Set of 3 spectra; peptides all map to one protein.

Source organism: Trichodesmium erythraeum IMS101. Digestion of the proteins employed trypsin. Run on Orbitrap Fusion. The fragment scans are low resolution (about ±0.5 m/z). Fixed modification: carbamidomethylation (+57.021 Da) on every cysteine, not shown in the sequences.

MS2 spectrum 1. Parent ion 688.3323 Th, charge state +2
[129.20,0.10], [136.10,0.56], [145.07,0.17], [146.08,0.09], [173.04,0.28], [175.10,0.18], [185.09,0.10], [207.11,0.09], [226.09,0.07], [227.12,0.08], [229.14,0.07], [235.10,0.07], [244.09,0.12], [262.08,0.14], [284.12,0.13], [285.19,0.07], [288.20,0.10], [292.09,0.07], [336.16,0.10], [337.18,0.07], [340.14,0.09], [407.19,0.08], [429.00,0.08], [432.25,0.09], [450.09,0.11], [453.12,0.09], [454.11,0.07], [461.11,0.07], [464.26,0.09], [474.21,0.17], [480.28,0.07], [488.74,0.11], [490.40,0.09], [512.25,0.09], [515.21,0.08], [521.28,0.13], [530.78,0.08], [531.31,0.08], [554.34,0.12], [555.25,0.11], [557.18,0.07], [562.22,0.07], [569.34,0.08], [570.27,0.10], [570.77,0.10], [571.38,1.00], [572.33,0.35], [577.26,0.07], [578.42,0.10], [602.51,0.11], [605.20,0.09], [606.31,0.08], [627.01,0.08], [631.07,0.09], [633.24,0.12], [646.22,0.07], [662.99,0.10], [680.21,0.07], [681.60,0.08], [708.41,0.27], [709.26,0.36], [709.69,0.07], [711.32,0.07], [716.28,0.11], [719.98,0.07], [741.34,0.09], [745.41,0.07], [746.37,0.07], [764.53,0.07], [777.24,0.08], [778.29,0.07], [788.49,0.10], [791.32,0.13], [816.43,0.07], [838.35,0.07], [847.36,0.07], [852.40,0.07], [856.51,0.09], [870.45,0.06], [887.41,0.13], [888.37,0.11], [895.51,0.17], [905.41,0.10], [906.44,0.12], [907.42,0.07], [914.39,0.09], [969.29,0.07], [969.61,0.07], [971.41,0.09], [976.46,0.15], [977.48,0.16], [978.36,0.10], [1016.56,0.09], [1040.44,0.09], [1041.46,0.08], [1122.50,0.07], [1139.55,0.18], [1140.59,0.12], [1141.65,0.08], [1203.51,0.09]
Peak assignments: {"136.10": "Imm-Y", "145.07": "a2", "173.04": "b2", "175.10": "y1", "288.20": "y2", "336.16": "b3", "407.19": "b4", "474.21": "y3", "521.28": "b5", "554.34": "y4-NH3", "571.38": "y4", "572.33": "y4 iso1", "602.51": "y9 2+", "708.41": "y5", "838.35": "y6-NH3", "969.61": "y7", "1040.44": "y8", "1203.51": "y9"}
Possible identities:
  TAYANM[Oxidation]HPWLR - 99%

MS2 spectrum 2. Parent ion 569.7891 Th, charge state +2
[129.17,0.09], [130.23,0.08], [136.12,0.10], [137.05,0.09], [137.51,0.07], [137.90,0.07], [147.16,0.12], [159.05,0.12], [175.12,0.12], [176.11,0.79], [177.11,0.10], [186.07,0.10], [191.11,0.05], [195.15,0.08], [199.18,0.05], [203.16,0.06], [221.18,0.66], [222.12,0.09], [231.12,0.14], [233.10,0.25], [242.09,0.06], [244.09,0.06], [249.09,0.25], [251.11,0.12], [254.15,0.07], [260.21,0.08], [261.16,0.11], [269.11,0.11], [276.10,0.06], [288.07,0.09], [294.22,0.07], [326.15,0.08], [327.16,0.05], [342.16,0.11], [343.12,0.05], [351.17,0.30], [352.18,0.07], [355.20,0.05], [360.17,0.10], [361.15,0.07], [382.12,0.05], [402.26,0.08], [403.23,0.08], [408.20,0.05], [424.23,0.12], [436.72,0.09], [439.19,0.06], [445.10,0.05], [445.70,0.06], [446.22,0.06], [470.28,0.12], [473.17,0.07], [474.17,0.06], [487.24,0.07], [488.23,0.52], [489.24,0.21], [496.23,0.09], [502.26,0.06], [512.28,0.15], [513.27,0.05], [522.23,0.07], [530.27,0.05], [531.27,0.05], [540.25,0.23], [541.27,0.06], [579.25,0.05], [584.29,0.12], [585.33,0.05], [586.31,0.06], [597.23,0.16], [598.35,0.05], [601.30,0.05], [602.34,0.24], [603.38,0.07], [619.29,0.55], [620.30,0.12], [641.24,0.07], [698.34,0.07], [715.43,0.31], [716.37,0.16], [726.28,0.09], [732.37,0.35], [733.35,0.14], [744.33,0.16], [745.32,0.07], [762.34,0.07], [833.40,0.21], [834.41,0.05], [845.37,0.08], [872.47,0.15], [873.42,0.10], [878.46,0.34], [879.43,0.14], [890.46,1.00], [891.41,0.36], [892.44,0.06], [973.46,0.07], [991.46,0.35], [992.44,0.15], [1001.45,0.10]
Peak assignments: {"129.17": "y1-H2O", "147.16": "y1", "221.18": "a2", "231.12": "b2-H2O", "249.09": "b2", "276.10": "y2-H2O", "288.07": "b3-H2O", "294.22": "y2", "351.17": "y3", "352.18": "y3 iso1", "445.70": "y8 2+", "470.28": "y4-H2O", "488.23": "y4", "489.24": "y4 iso1", "496.23": "y9 2+", "502.26": "b5-H2O", "601.30": "y5-H2O", "619.29": "y5", "620.30": "y5 iso1", "732.37": "y6", "733.35": "y6 iso1", "833.40": "y7", "834.41": "y7 iso1", "845.37": "b8", "890.46": "y8", "891.41": "y8 iso1", "973.46": "y9-H2O", "991.46": "y9"}
Possible identities:
  FTGTIMHGFK - 99%

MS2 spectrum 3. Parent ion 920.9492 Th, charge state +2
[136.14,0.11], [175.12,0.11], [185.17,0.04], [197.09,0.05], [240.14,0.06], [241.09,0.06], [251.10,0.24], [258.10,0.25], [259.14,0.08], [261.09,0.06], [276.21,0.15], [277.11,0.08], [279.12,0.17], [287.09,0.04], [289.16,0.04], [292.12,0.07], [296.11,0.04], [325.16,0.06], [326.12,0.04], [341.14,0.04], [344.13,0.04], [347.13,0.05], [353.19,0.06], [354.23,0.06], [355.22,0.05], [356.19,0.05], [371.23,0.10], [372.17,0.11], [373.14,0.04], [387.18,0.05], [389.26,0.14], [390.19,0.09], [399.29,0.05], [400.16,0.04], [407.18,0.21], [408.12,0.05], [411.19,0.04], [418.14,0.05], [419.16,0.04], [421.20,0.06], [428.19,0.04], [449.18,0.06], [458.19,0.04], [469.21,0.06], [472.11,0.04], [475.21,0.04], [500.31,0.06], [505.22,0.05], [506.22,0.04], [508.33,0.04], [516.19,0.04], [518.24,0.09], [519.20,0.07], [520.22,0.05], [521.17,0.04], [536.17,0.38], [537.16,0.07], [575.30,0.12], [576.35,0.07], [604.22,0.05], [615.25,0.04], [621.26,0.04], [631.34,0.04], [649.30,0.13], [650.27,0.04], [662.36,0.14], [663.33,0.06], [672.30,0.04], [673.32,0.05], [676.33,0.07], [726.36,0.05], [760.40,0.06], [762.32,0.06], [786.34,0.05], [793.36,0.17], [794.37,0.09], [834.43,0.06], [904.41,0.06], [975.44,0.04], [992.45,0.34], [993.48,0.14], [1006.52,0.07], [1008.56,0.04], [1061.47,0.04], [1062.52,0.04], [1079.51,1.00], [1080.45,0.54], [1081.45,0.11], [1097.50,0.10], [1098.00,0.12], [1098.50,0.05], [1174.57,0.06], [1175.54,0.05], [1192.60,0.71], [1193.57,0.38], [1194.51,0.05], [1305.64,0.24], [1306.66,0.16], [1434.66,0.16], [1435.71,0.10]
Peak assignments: {"136.14": "Imm-Y", "175.12": "y1", "251.10": "a2", "258.10": "y2-H2O", "261.09": "b2-H2O", "276.21": "y2", "279.12": "b2", "371.23": "y3-H2O", "372.17": "y3-NH3", "389.26": "y3", "407.18": "b3", "408.12": "b3 iso1", "518.24": "b4-H2O", "536.17": "b4", "537.16": "b4 iso1", "575.30": "y4", "621.26": "a5", "631.34": "b5-H2O", "649.30": "b5", "650.27": "b5 iso1", "662.36": "y5", "663.33": "y5 iso1", "762.32": "b6", "793.36": "y6", "794.37": "y6 iso1", "904.41": "y7-NH3", "975.44": "y8-NH3", "992.45": "y8", "993.48": "y8 iso1", "1061.47": "y9-H2O", "1062.52": "y9-NH3", "1079.51": "y9", "1080.45": "y9 iso1", "1174.57": "y10-H2O", "1192.60": "y10", "1193.57": "y10 iso1", "1305.64": "y11", "1306.66": "y11 iso1", "1434.66": "y12 or b12-H2O"}
Possible identities:
  DYQELLSAQMSWITR - 99%

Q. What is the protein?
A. 4-hydroxybenzoate brominase (decarboxylating) (Tery_3826, Q10Y04).

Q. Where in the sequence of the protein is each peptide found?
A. FTGTIMHGFK (150-159), DYQELLSAQMSWITR (229-243), TAYANMHPWLR (250-260).

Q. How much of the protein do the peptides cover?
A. The covered part amounts to 36 of 638 residues (6%).